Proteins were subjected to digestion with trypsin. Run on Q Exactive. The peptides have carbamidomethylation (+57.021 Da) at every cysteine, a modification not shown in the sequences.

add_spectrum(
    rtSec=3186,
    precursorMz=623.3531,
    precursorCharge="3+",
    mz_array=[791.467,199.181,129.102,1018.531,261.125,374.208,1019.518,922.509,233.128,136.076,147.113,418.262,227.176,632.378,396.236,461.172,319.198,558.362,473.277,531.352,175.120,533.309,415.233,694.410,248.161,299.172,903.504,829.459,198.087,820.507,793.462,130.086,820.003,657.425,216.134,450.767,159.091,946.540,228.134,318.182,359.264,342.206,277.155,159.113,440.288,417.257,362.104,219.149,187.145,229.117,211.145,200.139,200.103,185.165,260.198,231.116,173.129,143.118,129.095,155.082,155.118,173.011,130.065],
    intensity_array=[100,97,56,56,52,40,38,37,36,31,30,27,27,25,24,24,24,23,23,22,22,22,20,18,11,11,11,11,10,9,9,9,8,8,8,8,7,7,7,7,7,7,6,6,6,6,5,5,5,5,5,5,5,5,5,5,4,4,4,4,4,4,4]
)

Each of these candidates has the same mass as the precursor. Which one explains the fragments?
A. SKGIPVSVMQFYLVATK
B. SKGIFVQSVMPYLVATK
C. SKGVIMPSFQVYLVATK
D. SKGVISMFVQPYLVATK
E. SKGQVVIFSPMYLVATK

Selected: B, SKGIFVQSVMPYLVATK. Ion matches (b and y): 7 for A, 13 for B, 7 for C, 9 for D and 9 for E.

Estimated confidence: near certain, 99%
Fragment ions: [(147.113, "y1"), (248.161, "y2"), (319.198, "y3"), (418.262, "y4"), (531.352, "y5"), (694.410, "y6"), (791.467, "y7"), (396.236, "y7 2+"), (922.509, "y8"), (216.134, "b2"), (533.309, "b5"), (632.378, "b6"), (946.540, "b9"), (129.102, "y1-H2O"), (130.086, "y1-NH3"), (829.459, "b8-H2O"), (415.233, "b8-H2O 2+"), (318.182, "GIF internal"), (374.208, "PYL internal"), (473.277, "PYLV internal"), (136.076, "imm Y")]